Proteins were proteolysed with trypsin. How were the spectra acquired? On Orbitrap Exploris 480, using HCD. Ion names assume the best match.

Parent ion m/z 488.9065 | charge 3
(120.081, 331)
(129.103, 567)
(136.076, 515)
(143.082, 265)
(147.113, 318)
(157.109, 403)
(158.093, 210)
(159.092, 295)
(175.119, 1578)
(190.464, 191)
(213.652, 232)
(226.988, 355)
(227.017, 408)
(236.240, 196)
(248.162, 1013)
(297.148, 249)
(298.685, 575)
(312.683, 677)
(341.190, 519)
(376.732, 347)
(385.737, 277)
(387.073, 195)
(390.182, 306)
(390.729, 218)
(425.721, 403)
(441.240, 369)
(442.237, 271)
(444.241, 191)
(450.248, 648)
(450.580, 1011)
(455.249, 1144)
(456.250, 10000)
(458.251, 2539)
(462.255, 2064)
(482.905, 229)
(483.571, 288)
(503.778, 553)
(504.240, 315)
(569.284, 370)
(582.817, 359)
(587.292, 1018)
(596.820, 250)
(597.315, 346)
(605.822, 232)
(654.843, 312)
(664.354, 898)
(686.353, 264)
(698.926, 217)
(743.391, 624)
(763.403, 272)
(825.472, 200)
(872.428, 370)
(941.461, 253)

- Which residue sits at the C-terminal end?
  R (arginine).

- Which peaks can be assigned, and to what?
  175.119 is y1 +R, 458.251 is y3 +PW, 587.292 is y4 +E, 686.353 is y5 +V, 743.391 is y6 +G, 872.428 is y7 +E, 157.109 is b2++ +RR, 213.652 is b3++ +L, 297.148 is b4++ +S[Phospho], 390.182 is b6++ +EG, 504.240 is b8++ +VE, 158.093 is y1-NH3, 569.284 is y4-H2O, 941.461 is y8-H3PO4, 605.822 is y10-H3PO4++, 248.162 is b4-H3PO4++, 312.683 is b5-H3PO4++, 341.190 is b6-H3PO4++, 390.729 is b7-H3PO4++, 455.249 is b8-H3PO4++, 503.778 is b9-H3PO4++, 596.820 is b10-H3PO4++, 456.250 is p-H3PO4+++, 482.905 is p-H2O+++, 159.092 is immonium W

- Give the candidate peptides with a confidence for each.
  RRLS[Phospho]EGVEPWR
Estimated confidence: high
Competing matches: none

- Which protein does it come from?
  Histone acetyltransferase KAT6A (KAT6A, Q92794), residues 938 to 948.